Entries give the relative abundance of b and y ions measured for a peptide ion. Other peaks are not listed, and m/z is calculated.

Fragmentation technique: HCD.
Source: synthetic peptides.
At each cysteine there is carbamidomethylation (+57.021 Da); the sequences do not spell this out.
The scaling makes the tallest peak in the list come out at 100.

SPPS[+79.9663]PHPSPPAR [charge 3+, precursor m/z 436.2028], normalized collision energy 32
175.119	7	y1
185.092	12	b2
220.634	17	y4(2+)
282.145	2	b3
312.677	20	y6(2+)
343.209	6	y3
381.206	23	y7(2+)
429.733	20	y8(2+)
440.262	47	y4
527.294	16	y5
624.346	100	y6
761.405	8	y7
858.458	6	y8

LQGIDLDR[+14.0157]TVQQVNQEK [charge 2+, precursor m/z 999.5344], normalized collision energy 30
242.150	28	b2
299.171	57	b3
404.214	13	y3
518.257	87	y4
617.325	25	y5
627.346	16	b11(2+)
691.375	47	b12(2+)
736.397	82	y12(2+)
745.384	16	y6
755.393	15	b7
861.960	16	b15(2+)
873.442	21	y7
878.963	77	y15(2+)
1125.626	24	b10
1243.675	43	y10
1253.685	50	b11
1381.743	60	b12
1480.812	100	b13
1594.855	47	b14

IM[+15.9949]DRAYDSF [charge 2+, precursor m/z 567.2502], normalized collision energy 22
166.086	89	y1
253.118	77	y2
261.127	14	b2
368.145	17	y3
376.154	3	b3
383.681	4	b6(2+)
441.195	53	b7(2+)
484.711	95	b8(2+)
510.708	4	y8(2+)
531.209	5	y4
532.255	6	b4
602.246	2	y5
603.292	14	b5
758.347	4	y6
766.355	49	b6
873.374	48	y7
881.382	100	b7
968.414	89	b8
1020.409	33	y8

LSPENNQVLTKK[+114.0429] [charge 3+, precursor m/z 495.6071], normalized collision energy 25
201.123	31	b2
261.156	8	y1
302.195	6	y4(2+)
351.729	1	y5(2+)
389.251	9	y2
427.219	3	b4
490.298	25	y3
529.801	2	y8(2+)
541.262	2	b5
603.382	71	y4
642.849	100	y10(2+)
655.305	3	b6
686.365	15	y11(2+)
702.451	23	y5
783.363	11	b7
830.509	1	y6
882.432	3	b8
944.552	2	y7
1058.595	3	y8

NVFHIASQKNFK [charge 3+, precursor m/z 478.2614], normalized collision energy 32
147.113	89	y1
214.119	20	b2
294.181	23	y2
408.224	26	y3
468.269	15	y8(2+)
536.319	24	y4
536.799	99	y9(2+)
610.333	70	y10(2+)
611.330	23	b5
659.867	18	y11(2+)
751.410	34	y6
822.447	100	y7
935.531	78	y8

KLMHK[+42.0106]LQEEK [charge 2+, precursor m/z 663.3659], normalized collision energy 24
147.113	28	y1
242.186	9	b2
276.155	54	y2
373.227	13	b3
405.198	12	y3
510.286	26	b4
525.792	11	b8(2+)
533.257	10	y4
542.776	100	y8(2+)
590.313	63	b9(2+)
599.318	92	y9(2+)
646.341	42	y5
680.391	27	b5
793.475	36	b6
816.446	41	y6
921.534	30	b7
953.505	62	y7
1050.576	63	b8
1084.546	74	y8
1179.619	28	b9
1197.630	54	y9

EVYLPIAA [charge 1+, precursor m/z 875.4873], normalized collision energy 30
161.092	3	y2
229.118	48	b2
274.176	6	y3
371.229	100	y4
392.182	67	b3
484.313	10	y5
505.266	8	b4
602.318	8	b5
715.403	2	b6
786.440	1	b7

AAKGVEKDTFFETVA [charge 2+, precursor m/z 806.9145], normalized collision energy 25
143.081	3	b2
189.123	11	y2
271.176	7	b3
290.171	6	y3
328.198	4	b4
419.214	4	y4
427.266	12	b5
556.309	12	b6
566.282	5	y5
597.811	7	b11(2+)
662.333	29	b12(2+)
684.404	7	b7
712.856	100	b13(2+)
713.350	41	y6
735.877	7	y13(2+)
762.391	75	b14(2+)
1047.547	10	b10
1194.615	15	b11
1323.658	13	b12

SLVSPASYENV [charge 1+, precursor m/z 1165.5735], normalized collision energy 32
201.123	32	b2
232.129	19	y2
300.192	25	b3
361.172	9	y3
387.224	25	b4
524.235	8	y4
555.314	13	b6
611.267	9	y5
642.346	11	b7
779.357	100	y7
805.409	7	b8
866.389	23	y8
934.452	9	b9

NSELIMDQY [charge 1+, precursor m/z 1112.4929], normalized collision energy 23
202.082	8	b2
310.140	6	y2
331.125	16	b3
425.167	5	y3
444.209	83	b4
556.207	29	y4
557.293	100	b5
669.291	26	y5
688.333	42	b6
782.375	16	y6
803.360	40	b7
911.418	5	y7
931.419	53	b8
998.450	3	y8

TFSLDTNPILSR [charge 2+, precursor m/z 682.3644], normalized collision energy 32
175.119	5	y1
249.123	37	b2
262.151	9	y2
336.155	16	b3
375.235	9	y3
449.239	2	b4
488.319	2	y4
564.266	2	b5
585.372	50	y5
699.415	18	y6
800.462	39	y7
915.489	60	y8
1028.573	28	y9
1115.605	100	y10
1262.674	1	y11

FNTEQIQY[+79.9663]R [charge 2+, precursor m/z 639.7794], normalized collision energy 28
175.119	25	y1
262.119	64	b2
363.166	20	b3
394.179	4	y5(2+)
418.149	38	y2
492.209	10	b4
509.224	15	y7(2+)
546.207	93	y3
659.291	87	y4
787.350	30	y5
916.392	45	y6
1017.440	100	y7
1131.483	8	y8

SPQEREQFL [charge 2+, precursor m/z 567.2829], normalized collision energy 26
132.102	16	y1
185.092	24	b2
279.170	52	y2
313.151	5	b3
364.172	3	b6(2+)
407.229	2	y3
428.201	51	b7(2+)
442.193	7	b4
475.241	11	y7(2+)
501.736	73	b8(2+)
523.767	100	y8(2+)
598.294	9	b5
692.373	15	y5
727.337	12	b6
821.415	35	y6
855.396	91	b7
949.474	53	y7
1002.464	25	b8
1046.526	3	y8

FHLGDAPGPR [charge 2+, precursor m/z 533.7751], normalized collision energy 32
175.119	2	y1
285.135	100	b2
398.219	26	b3
426.246	9	y4
455.240	1	b4
460.241	47	y9(2+)
497.283	49	y5
570.267	3	b5
612.310	5	y6
641.304	2	b6
669.331	59	y7
782.416	100	y8
919.474	1	y9